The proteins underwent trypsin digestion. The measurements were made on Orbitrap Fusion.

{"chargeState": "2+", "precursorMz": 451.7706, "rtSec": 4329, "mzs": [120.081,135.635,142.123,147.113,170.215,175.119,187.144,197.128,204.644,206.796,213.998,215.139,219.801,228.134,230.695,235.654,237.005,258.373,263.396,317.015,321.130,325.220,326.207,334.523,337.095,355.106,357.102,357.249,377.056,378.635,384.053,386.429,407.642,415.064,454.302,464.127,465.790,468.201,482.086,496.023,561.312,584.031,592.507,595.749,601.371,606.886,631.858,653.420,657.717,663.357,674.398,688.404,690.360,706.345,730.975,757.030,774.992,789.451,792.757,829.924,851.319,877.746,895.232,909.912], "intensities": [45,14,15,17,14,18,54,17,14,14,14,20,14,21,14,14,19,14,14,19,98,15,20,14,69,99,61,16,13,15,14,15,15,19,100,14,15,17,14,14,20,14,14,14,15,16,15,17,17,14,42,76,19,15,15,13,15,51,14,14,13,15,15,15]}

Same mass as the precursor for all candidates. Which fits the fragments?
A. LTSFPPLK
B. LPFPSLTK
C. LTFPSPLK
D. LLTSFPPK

A
Compare the matched b and y ions: 7 for A, 2 for B, 5 for C and 2 for D.

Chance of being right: 0.99
Peak labels: imm(F) 120.081; y_1 147.113; a_2 187.144; b_2-H2O 197.128; b_2 215.139; y_3 357.249; y_4 454.302; y_5 601.371; y_6 688.404; y_7 789.451